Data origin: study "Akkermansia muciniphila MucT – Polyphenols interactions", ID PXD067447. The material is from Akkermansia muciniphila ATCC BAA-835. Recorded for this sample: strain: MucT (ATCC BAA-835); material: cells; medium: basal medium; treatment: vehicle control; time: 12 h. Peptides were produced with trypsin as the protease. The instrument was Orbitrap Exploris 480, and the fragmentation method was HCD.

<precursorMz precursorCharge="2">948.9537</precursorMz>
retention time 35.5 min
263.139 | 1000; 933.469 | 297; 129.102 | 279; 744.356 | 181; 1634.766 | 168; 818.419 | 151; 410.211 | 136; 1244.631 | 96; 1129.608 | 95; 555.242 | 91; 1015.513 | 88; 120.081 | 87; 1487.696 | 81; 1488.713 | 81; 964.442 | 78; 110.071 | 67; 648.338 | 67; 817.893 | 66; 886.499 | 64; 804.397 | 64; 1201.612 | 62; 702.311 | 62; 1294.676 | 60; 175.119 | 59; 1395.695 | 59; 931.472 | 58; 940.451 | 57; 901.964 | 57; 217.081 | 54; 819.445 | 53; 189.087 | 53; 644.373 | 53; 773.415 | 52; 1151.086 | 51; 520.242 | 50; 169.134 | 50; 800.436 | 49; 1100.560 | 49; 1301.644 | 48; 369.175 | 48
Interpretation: KFEDKAVDPVGDADFPF (0.90)
Elemental formula: C88H125N19O28
Mass error: -0.7 ppm
Share of listed intensity explained: 60%
Cleavages seen: 7 of 16
Protein: 4Fe-4S ferredoxin iron-sulfur binding domain protein (Amuc_0962, B2UQQ9)
Position in protein: 572-588
Organism: Akkermansia muciniphila
Precursor neutral mass: 1895.893 Da
Ions assigned: 263.139: y2, 933.469: b8, 744.356: b14 2+, 1634.766: b15, 410.211: y3, 1129.608: b10, 555.242: internal PVGDAD, 120.081: imm. F, 1487.696: b14, 964.442: y9, 648.338: b5, 817.893: b15 2+, 940.451: p-NH3 2+, 520.242: b4, 800.436: b7-H2O, 1301.644: b12, 369.175: internal DPVG